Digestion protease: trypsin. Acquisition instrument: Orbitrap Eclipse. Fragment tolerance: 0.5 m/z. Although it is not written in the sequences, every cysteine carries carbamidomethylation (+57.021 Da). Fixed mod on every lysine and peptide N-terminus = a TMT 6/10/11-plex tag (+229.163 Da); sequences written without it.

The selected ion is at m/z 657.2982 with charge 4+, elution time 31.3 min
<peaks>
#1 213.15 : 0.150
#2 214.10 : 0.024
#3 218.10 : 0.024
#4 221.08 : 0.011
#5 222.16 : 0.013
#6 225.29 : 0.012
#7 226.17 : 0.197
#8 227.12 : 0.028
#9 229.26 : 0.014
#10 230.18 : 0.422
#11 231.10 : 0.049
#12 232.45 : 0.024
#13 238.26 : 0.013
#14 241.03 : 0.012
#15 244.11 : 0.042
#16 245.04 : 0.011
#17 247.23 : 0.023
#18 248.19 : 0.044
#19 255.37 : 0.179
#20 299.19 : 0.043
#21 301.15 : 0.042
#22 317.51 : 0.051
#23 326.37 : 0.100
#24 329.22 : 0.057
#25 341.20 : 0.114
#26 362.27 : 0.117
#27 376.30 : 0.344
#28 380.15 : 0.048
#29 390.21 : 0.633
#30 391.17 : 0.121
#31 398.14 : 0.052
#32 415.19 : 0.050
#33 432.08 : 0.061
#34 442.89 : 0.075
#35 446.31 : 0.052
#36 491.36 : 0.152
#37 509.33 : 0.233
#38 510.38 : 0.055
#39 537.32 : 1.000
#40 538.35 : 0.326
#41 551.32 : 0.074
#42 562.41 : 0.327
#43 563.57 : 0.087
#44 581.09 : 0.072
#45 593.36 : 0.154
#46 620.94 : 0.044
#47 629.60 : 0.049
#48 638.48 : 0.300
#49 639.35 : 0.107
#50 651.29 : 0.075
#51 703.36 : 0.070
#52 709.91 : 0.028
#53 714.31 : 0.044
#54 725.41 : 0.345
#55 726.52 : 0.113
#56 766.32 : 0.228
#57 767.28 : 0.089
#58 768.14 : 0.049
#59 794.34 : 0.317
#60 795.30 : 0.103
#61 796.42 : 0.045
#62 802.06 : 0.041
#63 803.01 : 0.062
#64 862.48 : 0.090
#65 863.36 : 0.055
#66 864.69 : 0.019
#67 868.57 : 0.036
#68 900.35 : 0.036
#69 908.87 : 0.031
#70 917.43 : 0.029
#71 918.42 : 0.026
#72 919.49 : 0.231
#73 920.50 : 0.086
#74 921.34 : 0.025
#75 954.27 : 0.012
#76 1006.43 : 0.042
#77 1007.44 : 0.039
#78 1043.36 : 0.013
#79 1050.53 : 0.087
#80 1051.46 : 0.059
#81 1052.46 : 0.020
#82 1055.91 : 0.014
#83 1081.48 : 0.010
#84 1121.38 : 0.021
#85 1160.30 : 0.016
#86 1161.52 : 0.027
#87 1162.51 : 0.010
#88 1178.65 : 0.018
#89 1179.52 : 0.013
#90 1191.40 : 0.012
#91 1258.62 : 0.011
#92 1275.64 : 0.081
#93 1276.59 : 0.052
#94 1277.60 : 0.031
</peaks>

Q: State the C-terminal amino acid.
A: Lysine, K.

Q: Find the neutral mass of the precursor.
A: From (m/z − 1.00728) × 4 we get 2625.164 Da.

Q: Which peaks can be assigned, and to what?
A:
| m/z | ion |
|---|---|
| 376.30 | y1 +K |
| 491.36 | y2 +D |
| 562.41 | y3 +A |
| 725.41 | y4 +Y |
| 862.48 | y5 +H |
| 919.49 | y6 +G |
| 1050.53 | y7 +M |
| 1275.64 | y9 +PQ |
| 638.48 | y9²⁺ |
| 868.57 | y13²⁺ |
| 390.21 | b1 +C |
| 537.32 | b2 +F |
| 794.34 | b4 +PC |
| 1006.43 | b6 +PD |
| 362.27 | a1 |
| 509.33 | a2 |
| 766.32 | a4 |
| 391.17 | b1 iso1 |
| 538.35 | b2 iso1 |
| 563.57 | y3 iso1 |
| 726.52 | y4 iso1 |
| 795.30 | b4 iso1 |
| 863.36 | y5 iso1 |
| 920.50 | y6 iso1 |
| 1051.46 | y7 iso1 |
| 1276.59 | y9 iso1 |

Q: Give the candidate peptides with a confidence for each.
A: CFPCPDQGCPQMGHYADK
Certainty: confident

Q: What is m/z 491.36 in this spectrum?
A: The peak at m/z 491.36 comes from y2, that is, the last 2 residues (DK), charge 1+.

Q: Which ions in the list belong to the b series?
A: b1, b2, b4 and b6.